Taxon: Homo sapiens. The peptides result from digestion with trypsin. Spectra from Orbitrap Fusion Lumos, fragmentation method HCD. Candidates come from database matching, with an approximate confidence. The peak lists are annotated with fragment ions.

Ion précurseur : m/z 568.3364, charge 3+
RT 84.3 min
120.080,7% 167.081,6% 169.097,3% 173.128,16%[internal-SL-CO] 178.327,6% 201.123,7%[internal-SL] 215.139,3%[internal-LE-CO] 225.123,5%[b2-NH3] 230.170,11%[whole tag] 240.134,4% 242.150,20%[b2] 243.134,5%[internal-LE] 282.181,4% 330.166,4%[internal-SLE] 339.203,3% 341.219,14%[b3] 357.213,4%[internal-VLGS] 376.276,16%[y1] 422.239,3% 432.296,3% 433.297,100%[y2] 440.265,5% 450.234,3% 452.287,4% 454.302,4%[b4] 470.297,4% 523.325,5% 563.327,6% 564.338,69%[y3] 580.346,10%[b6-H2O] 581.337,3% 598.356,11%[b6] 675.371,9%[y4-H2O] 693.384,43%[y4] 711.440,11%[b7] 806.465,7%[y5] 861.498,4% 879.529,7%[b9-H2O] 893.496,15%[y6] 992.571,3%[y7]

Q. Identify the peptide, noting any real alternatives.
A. IQVLGSLVSLEMGK(+229.16)
Probability correct: 0.99